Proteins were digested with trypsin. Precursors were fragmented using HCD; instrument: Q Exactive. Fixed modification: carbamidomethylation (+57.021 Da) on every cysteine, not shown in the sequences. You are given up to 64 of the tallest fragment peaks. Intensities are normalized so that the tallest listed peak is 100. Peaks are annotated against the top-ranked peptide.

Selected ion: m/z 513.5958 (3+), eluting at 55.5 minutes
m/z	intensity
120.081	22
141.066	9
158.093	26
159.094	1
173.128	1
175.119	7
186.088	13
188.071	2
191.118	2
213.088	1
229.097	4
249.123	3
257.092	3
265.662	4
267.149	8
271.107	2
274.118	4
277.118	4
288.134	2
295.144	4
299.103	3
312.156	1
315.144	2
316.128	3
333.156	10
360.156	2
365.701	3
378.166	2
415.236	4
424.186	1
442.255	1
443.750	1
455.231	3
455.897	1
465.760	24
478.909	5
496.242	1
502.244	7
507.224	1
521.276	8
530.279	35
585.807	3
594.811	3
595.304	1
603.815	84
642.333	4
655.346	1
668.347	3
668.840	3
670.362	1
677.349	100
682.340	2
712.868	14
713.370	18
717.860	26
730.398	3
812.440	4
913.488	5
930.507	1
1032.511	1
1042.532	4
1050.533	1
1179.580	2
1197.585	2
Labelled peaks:
y(1) +R 175.119
y(4)^2 +AQR 265.662
y(6) +AE 730.398
y(6)^2 365.701
y(7)^2 +V 415.236
y(8) +T 930.507
y(8)^2 465.760
y(9)^2 +E 530.279
y(10)^2 +F 603.815
y(11)^2 +F 677.349
y(12)^2 +A 712.868
b(2) +NA 186.088
b(3) +F 333.156
y(3)-NH3 442.255
y(5)-NH3 642.333
y(6)-NH3 713.370
y(7)-NH3 812.440
y(8)-NH3 913.488
y(9)-NH3 1042.532
y(9)-H2O^2 521.276
y(10)-H2O^2 594.811
y(10)-NH3^2 595.304
y(11)-H2O^2 668.347
y(11)-NH3^2 668.840
b(3)-H2O 315.144
b(3)-NH3 316.128
a(2) 158.093
FE-CO internal 249.123
FF-CO internal 267.149
FE internal 277.118
FF internal 295.144
FET-H2O internal 360.156
FET internal 378.166
FFE internal 424.186
immonium F 120.081
a(2) 13C 159.094
Call: NAFFETVAEAQRR, probability 0.99
PTMs: none
Calculated monoisotopic mass: 1537.7637 Da
Error: +1.2 ppm
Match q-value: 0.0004
Observed mass: 1537.766 Da